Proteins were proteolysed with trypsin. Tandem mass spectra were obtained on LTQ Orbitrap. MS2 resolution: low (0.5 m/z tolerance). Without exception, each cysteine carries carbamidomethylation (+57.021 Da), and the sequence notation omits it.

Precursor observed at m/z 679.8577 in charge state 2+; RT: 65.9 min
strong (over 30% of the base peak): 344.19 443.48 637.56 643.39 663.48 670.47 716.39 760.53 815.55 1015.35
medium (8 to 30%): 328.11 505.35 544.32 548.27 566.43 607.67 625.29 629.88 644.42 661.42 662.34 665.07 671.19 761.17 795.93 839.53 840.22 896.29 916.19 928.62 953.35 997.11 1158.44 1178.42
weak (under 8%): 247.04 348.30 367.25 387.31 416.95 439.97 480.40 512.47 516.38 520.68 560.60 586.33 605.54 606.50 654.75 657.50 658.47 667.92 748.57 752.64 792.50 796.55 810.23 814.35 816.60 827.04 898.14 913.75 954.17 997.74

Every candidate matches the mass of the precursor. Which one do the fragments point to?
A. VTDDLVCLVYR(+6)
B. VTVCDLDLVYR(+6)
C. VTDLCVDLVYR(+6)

Best fit: A
b and y ion matches: 12 for A, 8 for B and 8 for C.

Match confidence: 99%
Peak labels: 344.19 y2+; 443.48 y3+; 544.32 b5+; 625.29 b6-H2O+; 643.39 b6+; 644.42 b6+ isotope; 670.47 p-H2O++; 716.39 y5+; 815.55 y6+; 816.60 y6+ isotope; 928.62 y7+; 1015.35 b9+; 1158.44 y9+; 1178.42 b10+